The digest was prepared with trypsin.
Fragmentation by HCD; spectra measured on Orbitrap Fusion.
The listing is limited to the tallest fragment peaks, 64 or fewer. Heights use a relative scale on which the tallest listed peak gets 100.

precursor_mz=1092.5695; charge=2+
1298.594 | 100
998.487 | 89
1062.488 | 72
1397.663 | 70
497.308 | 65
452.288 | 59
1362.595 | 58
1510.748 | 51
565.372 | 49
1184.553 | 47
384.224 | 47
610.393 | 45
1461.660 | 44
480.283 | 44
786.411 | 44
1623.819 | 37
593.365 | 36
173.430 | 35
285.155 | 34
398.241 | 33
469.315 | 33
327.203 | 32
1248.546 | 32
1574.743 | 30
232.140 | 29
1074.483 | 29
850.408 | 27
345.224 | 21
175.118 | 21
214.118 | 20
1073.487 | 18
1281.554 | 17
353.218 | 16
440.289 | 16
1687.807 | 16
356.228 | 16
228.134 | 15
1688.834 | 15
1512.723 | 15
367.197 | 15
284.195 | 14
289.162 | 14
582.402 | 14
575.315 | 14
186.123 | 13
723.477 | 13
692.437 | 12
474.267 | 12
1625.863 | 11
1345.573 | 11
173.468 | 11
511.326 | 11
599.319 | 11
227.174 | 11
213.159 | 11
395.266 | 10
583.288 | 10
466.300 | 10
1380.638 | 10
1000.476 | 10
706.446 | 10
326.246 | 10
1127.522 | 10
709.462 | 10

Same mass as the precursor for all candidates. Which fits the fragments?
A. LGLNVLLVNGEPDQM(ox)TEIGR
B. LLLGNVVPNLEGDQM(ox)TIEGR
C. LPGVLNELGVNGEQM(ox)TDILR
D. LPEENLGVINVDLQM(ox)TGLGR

Chosen: A (LGLNVLLVNGEPDQM(ox)TEIGR). Tally of matched b and y ions: 16 for A, 10 for B, 1 for C and 3 for D.

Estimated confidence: secure
What each peak is:
m/z 175.12: y1+
m/z 232.14: y2+
m/z 284.20: b3+
m/z 285.16: GLN internal
m/z 326.25: VLL internal
m/z 327.20: LNV internal
m/z 345.22: y3+
m/z 384.22: GLNV internal
m/z 398.24: b4+
m/z 440.29: LNVL internal
m/z 469.32: a5+
m/z 474.27: y4+
m/z 480.28: b5-NH3+
m/z 497.31: b5+
m/z 575.32: y5+
m/z 593.37: b6-NH3+
m/z 610.39: b6+
m/z 706.45: b7-NH3+
m/z 723.48: b7+
m/z 786.41: y7-CH4SO+
m/z 850.41: y7+
m/z 998.49: y9-CH4SO+
m/z 1062.49: y9+
m/z 1184.55: y11-CH4SO+
m/z 1248.55: y11+
m/z 1298.59: y12-CH4SO+
m/z 1345.57: y12-NH3+
m/z 1362.60: y12+
m/z 1397.66: y13-CH4SO+
m/z 1461.66: y13+
m/z 1510.75: y14-CH4SO+
m/z 1574.74: y14+